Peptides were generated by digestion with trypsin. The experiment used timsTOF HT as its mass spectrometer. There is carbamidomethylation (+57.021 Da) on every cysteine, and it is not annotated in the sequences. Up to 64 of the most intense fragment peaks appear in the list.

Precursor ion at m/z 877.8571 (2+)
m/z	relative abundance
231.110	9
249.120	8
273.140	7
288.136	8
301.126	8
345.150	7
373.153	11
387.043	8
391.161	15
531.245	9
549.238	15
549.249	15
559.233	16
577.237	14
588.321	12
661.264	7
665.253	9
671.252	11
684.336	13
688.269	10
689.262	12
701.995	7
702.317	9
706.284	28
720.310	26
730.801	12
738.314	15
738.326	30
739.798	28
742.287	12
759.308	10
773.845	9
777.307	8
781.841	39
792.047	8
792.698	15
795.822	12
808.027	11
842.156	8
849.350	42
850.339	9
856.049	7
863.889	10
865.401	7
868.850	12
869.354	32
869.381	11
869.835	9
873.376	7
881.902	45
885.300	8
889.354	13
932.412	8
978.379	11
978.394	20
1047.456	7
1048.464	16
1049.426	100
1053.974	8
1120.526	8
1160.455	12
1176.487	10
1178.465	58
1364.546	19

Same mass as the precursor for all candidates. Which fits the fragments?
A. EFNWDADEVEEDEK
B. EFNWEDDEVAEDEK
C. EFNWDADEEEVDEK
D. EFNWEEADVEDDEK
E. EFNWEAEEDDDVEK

Final answer: E, EFNWEAEEDDDVEK. b and y ions matched: 5 for A, 7 for B, 5 for C, 8 for D and 11 for E.

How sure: 99%
Annotated peaks: y9 1049.426 | y10 1178.465 | y7 849.350 | p-NH3++ 869.354 | b5 706.284 | y12++ 739.798 | y6 720.310 | y8 978.394 | y11 1364.546 | b4-H2O 559.233 | b3 391.161 | b4 577.237 | p-H2O++ 868.850 | b5-NH3 689.262 | y12-H2O++ 730.801 | y10-H2O 1160.455 | b3-H2O 373.153 | b5-H2O 688.269 | b6-H2O 759.308 | a2 249.120 | b6 777.307 | internal NW 301.126